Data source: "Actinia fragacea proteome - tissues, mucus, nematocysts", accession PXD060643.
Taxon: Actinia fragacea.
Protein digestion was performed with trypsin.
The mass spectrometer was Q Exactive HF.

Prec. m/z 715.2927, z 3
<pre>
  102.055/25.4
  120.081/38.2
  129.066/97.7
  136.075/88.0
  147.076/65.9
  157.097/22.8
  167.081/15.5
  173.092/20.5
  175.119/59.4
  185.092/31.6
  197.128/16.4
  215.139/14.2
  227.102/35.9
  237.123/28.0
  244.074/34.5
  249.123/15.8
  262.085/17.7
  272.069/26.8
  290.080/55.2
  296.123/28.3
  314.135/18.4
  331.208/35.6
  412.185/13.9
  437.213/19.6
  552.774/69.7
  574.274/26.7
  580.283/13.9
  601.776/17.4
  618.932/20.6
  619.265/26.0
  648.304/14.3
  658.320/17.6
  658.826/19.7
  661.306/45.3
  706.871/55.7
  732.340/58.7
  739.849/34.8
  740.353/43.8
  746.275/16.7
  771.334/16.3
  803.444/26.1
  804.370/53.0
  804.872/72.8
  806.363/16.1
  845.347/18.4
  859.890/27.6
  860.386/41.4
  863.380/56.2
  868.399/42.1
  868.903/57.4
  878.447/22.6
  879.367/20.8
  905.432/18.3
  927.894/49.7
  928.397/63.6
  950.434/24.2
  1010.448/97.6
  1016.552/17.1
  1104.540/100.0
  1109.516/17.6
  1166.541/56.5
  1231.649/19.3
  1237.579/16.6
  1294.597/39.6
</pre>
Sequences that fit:
1) EC[+57.0215]PSESC[+57.0215]GAGVFMASHFDR	99%
PTMs: carbamidomethylation on C2 and carbamidomethylation on C7
Chemical formula: C88H130N26O31S3
Theoretical neutral mass: 2142.8557 Da
Matched intensity: 39%
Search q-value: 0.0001
Neutral mass: 2142.856 Da
Order not fixed by the main ion series: E1-C2, S4-E5, S6-C7, F17-D18
Ion assignments: y1 (175.119), y3 (437.213), y4 (574.274), y5 (661.306), y6 (732.340), y7 (863.380), y8 (1010.448), y9 (1109.516), y10 (1166.541), y11 (1237.579), y12 (1294.597), y14++ (771.334), y16++ (879.367), y17++ (927.894), y17+++ (618.932), b2 (290.080), b2-H2O (272.069), a1 (102.055), a2 (262.085), int. PSE-H2O (296.123), int. PSE (314.135), imm(F) (120.081), y17+++ isotope (619.265), y17++ isotope (928.397)